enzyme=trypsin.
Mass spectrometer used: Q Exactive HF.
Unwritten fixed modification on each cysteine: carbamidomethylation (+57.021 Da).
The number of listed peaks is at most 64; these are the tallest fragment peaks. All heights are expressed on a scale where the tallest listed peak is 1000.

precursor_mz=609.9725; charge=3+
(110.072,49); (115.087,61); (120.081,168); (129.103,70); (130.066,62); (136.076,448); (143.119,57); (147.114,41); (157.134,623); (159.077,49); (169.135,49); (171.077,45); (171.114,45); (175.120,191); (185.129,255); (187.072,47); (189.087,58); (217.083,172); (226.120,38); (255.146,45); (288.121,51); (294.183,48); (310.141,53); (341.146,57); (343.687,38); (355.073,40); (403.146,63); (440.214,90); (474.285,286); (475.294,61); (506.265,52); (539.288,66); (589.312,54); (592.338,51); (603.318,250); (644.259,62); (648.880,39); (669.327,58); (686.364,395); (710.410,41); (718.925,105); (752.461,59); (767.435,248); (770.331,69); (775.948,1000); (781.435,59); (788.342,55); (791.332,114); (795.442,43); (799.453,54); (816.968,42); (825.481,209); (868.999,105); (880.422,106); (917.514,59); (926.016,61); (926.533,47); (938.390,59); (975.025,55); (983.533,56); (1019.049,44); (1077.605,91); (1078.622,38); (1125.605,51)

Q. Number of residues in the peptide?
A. It contains 16 residues.

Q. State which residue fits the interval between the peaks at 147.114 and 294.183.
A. That is a gap of 147.069, so it matches phenylalanine (F) (residue mass 147.068).

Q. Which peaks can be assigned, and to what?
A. y1+ at 147.114, y2+ at 294.183, y4+ at 506.265, y5+ at 603.318, y8+ at 880.422, b3+ at 341.146, b4+ at 440.214, b5+ at 539.288, b6+ at 686.364, y1-H2O+ at 129.103, b6-NH3+ at 669.327, int(PPD) at 310.141, Imm-F at 120.081, Imm-Y at 136.076

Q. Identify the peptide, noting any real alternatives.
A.
1. PENVVFYVGGYPPDFK (confident, 99%)

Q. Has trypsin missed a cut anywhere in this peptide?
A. There are none.

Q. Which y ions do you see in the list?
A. y1, y2, y4, y5 and y8.